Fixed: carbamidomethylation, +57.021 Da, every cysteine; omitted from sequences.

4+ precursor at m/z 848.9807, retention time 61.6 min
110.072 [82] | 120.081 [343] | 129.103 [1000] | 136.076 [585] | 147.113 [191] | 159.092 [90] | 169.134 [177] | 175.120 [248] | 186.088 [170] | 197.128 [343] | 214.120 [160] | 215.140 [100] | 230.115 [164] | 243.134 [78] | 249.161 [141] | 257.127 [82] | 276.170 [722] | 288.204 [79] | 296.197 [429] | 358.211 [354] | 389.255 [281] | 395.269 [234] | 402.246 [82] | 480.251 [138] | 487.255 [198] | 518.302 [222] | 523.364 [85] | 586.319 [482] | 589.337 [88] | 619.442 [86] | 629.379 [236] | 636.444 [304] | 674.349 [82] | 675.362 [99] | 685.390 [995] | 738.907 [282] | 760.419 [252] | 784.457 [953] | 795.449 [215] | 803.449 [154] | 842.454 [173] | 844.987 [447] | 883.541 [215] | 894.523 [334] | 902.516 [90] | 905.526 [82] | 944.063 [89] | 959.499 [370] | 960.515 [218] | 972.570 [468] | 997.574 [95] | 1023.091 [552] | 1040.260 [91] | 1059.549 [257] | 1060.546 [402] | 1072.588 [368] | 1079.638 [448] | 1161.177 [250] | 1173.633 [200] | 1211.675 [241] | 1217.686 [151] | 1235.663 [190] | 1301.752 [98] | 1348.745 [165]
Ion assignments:
y1	147.113
y4	358.211
y5	487.255
y6	586.319
y7	685.390
y8	784.457
y9	883.541
y10	997.574
y12	1211.675
y14(2+)	738.907
y15(2+)	795.449
y16(2+)	844.987
y17(2+)	894.523
y18(2+)	944.063
y19(2+)	972.570
y20(2+)	1023.091
y21(2+)	1079.638
y22(2+)	1161.177
y23(2+)	1217.686
b2	276.170
b3	389.255
b4	518.302
b5	589.337
b9	959.499
b9(2+)	480.251
b10	1072.588
b11	1235.663
b12	1348.745
b15(2+)	803.449
b17(2+)	902.516
y1-H2O	129.103
y25-NH3(2+)	1301.752
internal AN	186.088
internal LT-H2O	197.128
internal VN	214.120
internal LT	215.140
internal IE	243.134
internal ANA	257.127
Imm-H	110.072
Imm-F	120.081
Imm-Y	136.076
Peptide: FKIEANAGQLYLTGVVVLHKDVNVVVVEGGPK 99%
Theoretical neutral mass: 3391.8868 Da
Precursor mass error: +2.0 ppm
Backbone bonds with an ion: 23 of 31
Protein: U4/U6 small nuclear ribonucleoprotein Prp3 (PRPF3, O43395)
Location: 558-589
Protein's organism: Homo sapiens

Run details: Derived from Homo sapiens. Enzyme used for proteolysis: trypsin. The spectra were recorded with HCD fragmentation.